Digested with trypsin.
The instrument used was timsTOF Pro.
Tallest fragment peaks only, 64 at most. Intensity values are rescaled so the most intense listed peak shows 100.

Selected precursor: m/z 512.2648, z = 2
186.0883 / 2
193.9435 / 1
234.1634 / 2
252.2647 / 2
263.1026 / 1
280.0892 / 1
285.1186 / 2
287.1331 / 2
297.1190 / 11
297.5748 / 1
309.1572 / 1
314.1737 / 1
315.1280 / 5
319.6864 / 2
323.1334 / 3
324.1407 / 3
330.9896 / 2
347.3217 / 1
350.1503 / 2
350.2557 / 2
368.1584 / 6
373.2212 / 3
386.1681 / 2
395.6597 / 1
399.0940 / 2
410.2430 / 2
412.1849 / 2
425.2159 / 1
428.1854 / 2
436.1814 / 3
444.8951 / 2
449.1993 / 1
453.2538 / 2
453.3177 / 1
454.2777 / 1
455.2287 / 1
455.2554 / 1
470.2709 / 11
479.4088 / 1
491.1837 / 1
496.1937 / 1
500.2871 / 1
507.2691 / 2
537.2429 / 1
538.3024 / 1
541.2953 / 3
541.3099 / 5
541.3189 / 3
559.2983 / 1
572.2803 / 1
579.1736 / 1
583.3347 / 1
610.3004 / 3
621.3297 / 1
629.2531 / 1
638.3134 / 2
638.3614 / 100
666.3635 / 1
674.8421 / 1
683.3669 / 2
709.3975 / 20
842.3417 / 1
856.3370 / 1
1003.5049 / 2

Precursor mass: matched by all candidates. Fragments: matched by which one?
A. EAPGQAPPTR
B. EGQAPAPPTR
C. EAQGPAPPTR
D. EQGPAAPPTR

B - EGQAPAPPTR. Matched b and y ions by option: 3 for A, 8 for B, 6 for C and 6 for D.

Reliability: 0.99
Assignments: 373.2212 y3, 470.2709 y4, 541.3099 y5, 638.3614 y6, 319.6864 y6^2, 709.3975 y7, 315.1280 b3, 386.1681 b4, 453.2538 y4-17, 621.3297 y6-17, 297.1190 b3-18, 368.1584 b4-18, 287.1331 a3, 186.0883 int(GQ)